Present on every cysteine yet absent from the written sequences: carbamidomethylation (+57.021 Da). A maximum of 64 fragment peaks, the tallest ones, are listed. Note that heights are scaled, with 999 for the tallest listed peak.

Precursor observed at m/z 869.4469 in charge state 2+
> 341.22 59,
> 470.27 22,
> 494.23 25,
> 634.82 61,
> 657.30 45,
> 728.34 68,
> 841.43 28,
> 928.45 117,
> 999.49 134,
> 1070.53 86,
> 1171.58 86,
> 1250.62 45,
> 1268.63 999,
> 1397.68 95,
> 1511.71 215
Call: IINEPTAASLAYGFDR (0.99)
Modifications: none
Calculated monoisotopic mass: 1736.8733 Da
Bonds covered: 11 of 15
Fragment annotation:
> 341.22 59 b3,
> 470.27 22 b4,
> 494.23 25 y4,
> 634.82 61 y12++,
> 657.30 45 y5,
> 728.34 68 y6,
> 841.43 28 y7,
> 928.45 117 y8,
> 999.49 134 y9,
> 1070.53 86 y10,
> 1171.58 86 y11,
> 1250.62 45 y12-H2O,
> 1268.63 999 y12,
> 1397.68 95 y13,
> 1511.71 215 y14

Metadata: Biological source: Arabidopsis thaliana. Sample conditions: strain: Col-0; time: 2.5 weeks growth; medium: soil, 16 hour photoperiod. Enzymatic digestion was performed using trypsin. The instrument used was Q Exactive.